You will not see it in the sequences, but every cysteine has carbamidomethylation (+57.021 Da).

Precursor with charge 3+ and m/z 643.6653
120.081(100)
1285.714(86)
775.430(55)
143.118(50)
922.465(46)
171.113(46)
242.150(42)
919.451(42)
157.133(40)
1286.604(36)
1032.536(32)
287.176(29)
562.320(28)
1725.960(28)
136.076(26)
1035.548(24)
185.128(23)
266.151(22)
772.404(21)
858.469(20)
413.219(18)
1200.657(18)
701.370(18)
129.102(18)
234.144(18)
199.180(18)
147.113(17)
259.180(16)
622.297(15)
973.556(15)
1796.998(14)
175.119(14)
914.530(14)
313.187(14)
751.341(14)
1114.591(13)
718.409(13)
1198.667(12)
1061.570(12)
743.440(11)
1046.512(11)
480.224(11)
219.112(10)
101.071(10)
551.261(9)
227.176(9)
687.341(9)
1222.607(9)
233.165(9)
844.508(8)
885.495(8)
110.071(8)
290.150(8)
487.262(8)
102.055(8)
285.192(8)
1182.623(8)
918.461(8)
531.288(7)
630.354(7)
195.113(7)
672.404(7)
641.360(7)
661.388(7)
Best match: GLAAFATDFLM[+15.9949]GGVSAAVSK
Chance of being right: 99%
Precursor error: +1.4 ppm; Matched intensity: 41%; Bonds covered: 13 of 19; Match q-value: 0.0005; Precursor neutral mass: 1927.974 Da; Order taken from the database: G1-L2, F5-A6, T7-D8, S15-V18
Identified fragments: 120.081 is immonium F, 129.102 is y1-H2O, 143.118 is a2, 147.113 is y1, 171.113 is b2, 234.144 is y2, 242.150 is b3, 285.192 is a4, 290.150 is int(AAF), 313.187 is b4, 531.288 is b6, 562.320 is y6, 661.388 is y7, 718.409 is y8, 775.430 is y9, 858.469 is y10-CH4SO, 922.465 is y10, 1035.548 is y11, 1182.623 is y12

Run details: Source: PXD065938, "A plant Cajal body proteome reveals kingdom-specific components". Sample source (organism): Nicotiana benthamiana. Sample details: material: leaf nuclear fractions and isolated Cajal bodies; extract: fluorescence-activated sorted nuclei and particles, crosslink reversed; method: label-free, Orbitrap Exploris 480, top20 HCD; pooled peak list. The digestion used trypsin. Note that fragments of known charge are reported as if singly charged.